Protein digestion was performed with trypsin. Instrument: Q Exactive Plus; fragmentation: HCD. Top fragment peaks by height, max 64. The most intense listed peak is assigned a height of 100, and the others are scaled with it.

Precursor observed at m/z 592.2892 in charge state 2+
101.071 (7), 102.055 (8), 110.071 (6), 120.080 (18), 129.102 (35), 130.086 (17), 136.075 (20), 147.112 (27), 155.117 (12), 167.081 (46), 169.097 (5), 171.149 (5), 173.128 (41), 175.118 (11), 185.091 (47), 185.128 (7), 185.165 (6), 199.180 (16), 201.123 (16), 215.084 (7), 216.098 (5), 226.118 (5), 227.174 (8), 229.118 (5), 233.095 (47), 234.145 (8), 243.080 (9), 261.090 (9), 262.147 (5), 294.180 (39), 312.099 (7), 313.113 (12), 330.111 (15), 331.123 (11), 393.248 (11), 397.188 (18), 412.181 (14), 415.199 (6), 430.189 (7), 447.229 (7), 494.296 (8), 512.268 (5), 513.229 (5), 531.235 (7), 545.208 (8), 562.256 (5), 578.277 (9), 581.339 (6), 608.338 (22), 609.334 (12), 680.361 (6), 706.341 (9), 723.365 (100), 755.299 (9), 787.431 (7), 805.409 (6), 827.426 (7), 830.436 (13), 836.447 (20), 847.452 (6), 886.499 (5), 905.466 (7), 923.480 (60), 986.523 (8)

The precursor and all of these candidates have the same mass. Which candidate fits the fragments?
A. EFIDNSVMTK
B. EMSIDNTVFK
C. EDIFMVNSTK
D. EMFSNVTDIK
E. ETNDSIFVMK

EMSIDNTVFK, listed as B. b and y ions matched in the spectrum: 1 for A, 9 for B, 1 for C, 3 for D and 1 for E.

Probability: 99%
Fragment matches:
102.055: a1
120.080: Imm-F
129.102: y1-H2O
130.086: y1-NH3
147.112: y1
173.128: internal SI-CO
201.123: internal SI
216.098: internal NT
229.118: internal ID
233.095: a2
243.080: b2-H2O
261.090: b2
294.180: y2
313.113: internal DNT-H2O
330.111: b3-H2O
331.123: internal DNT
393.248: y3
430.189: internal SIDN
494.296: y4
608.338: y5
706.341: y6-NH3
723.365: y6
836.447: y7
905.466: y8-H2O
923.480: y8